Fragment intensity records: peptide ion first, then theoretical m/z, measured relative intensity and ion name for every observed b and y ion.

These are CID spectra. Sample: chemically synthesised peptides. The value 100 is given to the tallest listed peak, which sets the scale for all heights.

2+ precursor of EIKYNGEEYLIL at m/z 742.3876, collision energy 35
1352.673 2 "b11" / 1241.641 4 "y10" /
1239.589 41 "b10" / 1126.505 15 "b9" /
963.442 6 "b8" / 950.483 1 "y8" /
836.440 2 "y7" / 834.399 6 "b7" /
779.419 2 "y6" / 705.357 11 "b6" /
677.866 68 "y11 2+" / 676.840 100 "b11 2+" /
650.376 3 "y5" / 648.335 12 "b5" /
621.324 40 "y10 2+" / 620.298 53 "b10 2+" /
563.756 15 "b9 2+" / 521.333 2 "y4" /
482.225 3 "b8 2+" / 417.703 4 "b7 2+" /
358.270 4 "y3" / 245.186 7 "y2" /
243.134 1 "b2"

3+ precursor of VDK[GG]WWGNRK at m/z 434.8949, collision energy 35
660.358 4 "y5" / 643.320 4 "b4" /
602.305 100 "y8 2+" / 578.786 3 "b8 2+" /
544.791 48 "y7 2+" / 474.278 19 "y4" /
457.241 4 "b3" / 423.722 11 "y6 2+" /
417.257 5 "y3" / 330.682 8 "y5 2+" /
322.164 3 "b4 2+" / 237.643 3 "y4 2+" /
215.103 9 "b2"

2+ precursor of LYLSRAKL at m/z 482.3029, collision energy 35
850.515 8 "y7" / 832.504 5 "b7" /
704.409 7 "b6" / 687.451 100 "y6" /
633.372 4 "b5" / 574.367 32 "y5" /
487.335 2 "y4" / 425.761 59 "y7 2+" /
416.756 23 "b7 2+" / 390.239 6 "b3" /
344.229 17 "y6 2+" / 331.234 2 "y3" /
277.155 46 "b2" / 260.197 3 "y2"

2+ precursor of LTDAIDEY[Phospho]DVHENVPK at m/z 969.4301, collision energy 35
1694.695 77 "b14" / 1608.694 2 "y13" /
1595.626 11 "b13" / 1537.657 14 "y12" /
1481.583 15 "b12" / 1424.573 100 "y11" /
1352.541 25 "b11" / 1309.546 26 "y10" /
1215.482 10 "b10" / 1180.503 37 "y9" /
1116.413 12 "b9" / 1001.386 5 "b8" /
937.474 53 "y8" / 912.888 8 "y15 2+" /
896.377 4 "b15 2+" / 862.364 36 "y14 2+" /
847.851 9 "b14 2+" / 822.447 24 "y7" /
804.851 32 "y13 2+" / 798.317 4 "b13 2+" /
769.332 15 "y12 2+" / 758.357 5 "b7" /
741.295 3 "b12 2+" / 723.378 40 "y6" /
712.790 11 "y11 2+" / 676.774 2 "b11 2+" /
655.277 6 "y10 2+" / 629.314 8 "b6" /
586.320 15 "y5" / 514.287 9 "b5" /
469.241 3 "y8 2+" / 457.277 10 "y4" /
401.203 14 "b4" / 343.234 3 "y3" /
330.166 3 "b3"